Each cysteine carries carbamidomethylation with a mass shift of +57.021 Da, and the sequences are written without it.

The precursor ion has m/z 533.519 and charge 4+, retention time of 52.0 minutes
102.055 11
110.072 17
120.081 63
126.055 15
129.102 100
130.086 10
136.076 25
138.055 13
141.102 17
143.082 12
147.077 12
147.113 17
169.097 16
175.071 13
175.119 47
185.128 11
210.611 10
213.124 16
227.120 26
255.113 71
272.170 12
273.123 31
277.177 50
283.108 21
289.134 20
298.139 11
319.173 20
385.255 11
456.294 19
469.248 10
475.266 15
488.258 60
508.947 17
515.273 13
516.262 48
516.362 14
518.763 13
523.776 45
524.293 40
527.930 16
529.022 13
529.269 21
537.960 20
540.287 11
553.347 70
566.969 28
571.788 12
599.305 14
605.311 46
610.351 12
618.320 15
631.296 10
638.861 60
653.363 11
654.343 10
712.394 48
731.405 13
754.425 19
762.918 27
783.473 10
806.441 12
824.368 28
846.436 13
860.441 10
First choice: (ac)-QFDSSTFGGHKSEKPALPR (prob. 99%)
Modified residues: acetylation on the N-terminus; Formula: C94H143N27O30; Calculated monoisotopic mass: 2130.0494 Da; Backbone bonds with an ion: 12 of 18; Source protein: Tyrosine-protein kinase ABL1 (ABL1, P00519); Position in protein: 746-764; Taxon: Homo sapiens; Observed mass: 2130.047 Da; Residues whose order the peaks leave open: Q1-F2, G9-K14
Fragment ions: 553.35 is y5, 120.08 is immonium F, 638.86 is y12^2+, 277.18 is y5^2+, 712.39 is y13^2+, 175.12 is y1, 605.31 is y17^3+, 566.97 is y16^3+, 762.92 is y14^2+, 529.27 is precursor-17^4+, 537.96 is y15^3+, 456.29 is y4, 141.10 is PA-28 internal, 508.95 is y14^3+, 110.07 is immonium H, 169.10 is PA internal, 475.27 is y13^3+, 175.07 is SS internal, 529.02 is precursor-18^4+, 147.08 is SS-28 internal, 610.35 is y11^2+, 806.44 is y15^2+, 143.08 is a1, 272.17 is y2, 385.26 is y3, 185.13 is AL internal, 102.06 is immonium E

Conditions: The sample comes from Homo sapiens. Proteins were subjected to digestion with trypsin. Ions fragmented via HCD.